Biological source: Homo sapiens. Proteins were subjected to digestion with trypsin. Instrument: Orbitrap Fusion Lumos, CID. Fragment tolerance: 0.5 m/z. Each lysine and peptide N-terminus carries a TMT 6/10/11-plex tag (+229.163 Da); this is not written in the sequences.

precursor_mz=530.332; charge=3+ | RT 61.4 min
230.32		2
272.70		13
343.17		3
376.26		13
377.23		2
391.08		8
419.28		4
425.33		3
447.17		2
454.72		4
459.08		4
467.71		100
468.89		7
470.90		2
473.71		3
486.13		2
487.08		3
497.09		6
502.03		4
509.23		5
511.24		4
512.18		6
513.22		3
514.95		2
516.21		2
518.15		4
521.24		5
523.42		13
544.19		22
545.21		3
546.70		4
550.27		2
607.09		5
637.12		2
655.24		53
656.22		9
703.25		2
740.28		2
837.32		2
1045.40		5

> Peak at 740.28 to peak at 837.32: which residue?
Taking the difference yields 97.04, in agreement with proline (P), residue mass 97.05.

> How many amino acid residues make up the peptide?
The peptide is 11 residues long.

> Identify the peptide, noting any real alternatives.
IPSQPPPVPAK 99%

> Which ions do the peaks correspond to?
272.70 y3++, 343.17 b1, 376.26 y1, 377.23 y1 iso1, 419.28 y6++, 425.33 b6++, 447.17 y2, 467.71 y7++, 473.71 b7++, 509.23 b3-H2O, 523.42 b8++, 544.19 y3, 545.21 y3 iso1, 655.24 b4, 656.22 b4 iso1, 740.28 y5, 837.32 y6, 1045.40 b8

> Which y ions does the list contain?
y1, y2, y3, y5, y6 and y7.

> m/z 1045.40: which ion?
The peak at m/z 1045.40 belongs to b8, i.e. the first 8 residues (IPSQPPPV), charge 1+.

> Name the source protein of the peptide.
SAM and SH3 domain-containing protein 1 (SASH1, O94885), residues 980 to 990.